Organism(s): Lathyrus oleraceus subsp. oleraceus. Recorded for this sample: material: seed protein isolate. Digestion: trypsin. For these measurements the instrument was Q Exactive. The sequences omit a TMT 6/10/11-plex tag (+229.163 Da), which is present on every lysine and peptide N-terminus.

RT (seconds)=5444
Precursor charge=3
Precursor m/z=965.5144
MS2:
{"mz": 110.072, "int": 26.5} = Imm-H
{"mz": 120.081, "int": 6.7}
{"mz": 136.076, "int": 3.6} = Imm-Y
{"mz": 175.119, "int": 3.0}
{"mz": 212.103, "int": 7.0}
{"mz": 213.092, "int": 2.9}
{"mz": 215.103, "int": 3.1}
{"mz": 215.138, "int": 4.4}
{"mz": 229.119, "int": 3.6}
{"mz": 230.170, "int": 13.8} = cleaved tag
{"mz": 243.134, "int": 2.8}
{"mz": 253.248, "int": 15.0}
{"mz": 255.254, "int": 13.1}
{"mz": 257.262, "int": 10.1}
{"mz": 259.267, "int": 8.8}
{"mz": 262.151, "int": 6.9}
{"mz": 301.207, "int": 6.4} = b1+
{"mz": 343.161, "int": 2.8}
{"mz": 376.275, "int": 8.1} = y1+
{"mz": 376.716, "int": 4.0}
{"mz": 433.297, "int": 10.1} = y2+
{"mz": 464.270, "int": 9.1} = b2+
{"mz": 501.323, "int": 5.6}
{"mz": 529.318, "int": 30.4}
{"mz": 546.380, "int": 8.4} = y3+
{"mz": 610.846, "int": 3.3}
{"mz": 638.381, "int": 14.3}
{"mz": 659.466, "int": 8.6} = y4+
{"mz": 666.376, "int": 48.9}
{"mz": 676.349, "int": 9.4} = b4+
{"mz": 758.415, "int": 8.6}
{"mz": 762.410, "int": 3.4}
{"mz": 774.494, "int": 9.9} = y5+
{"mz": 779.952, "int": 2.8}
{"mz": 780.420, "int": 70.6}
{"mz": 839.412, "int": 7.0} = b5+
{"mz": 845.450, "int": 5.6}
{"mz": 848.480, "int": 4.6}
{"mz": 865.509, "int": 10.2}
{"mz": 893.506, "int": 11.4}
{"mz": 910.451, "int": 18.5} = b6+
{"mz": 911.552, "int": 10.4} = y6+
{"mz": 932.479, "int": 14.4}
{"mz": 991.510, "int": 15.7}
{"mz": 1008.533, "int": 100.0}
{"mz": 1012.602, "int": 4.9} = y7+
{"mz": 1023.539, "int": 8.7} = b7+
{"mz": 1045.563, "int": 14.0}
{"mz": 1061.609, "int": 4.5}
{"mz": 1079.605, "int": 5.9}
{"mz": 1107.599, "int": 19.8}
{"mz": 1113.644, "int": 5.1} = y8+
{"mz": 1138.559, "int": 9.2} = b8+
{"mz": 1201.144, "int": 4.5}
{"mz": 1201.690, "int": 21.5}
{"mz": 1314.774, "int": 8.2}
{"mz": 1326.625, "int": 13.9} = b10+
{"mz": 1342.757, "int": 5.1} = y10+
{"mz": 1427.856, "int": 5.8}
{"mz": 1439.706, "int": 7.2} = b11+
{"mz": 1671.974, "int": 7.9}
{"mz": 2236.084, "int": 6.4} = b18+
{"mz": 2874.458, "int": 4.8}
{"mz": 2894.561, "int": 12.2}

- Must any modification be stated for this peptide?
  No, none.

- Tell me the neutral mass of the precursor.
  Evaluating 3 × (m/z − 1.00728) gives 2893.521 Da.

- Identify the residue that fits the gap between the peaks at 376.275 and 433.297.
  The observed gap, 57.022, agrees with the residue mass of glycine (G), 57.021.

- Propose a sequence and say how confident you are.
  AYPDYALDMGIITQTTHDLLGK (99%)

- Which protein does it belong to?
  Carboxypeptidase (KIW84_062920, A0A9D4W6B3, Pisum sativum), residues 264 to 285.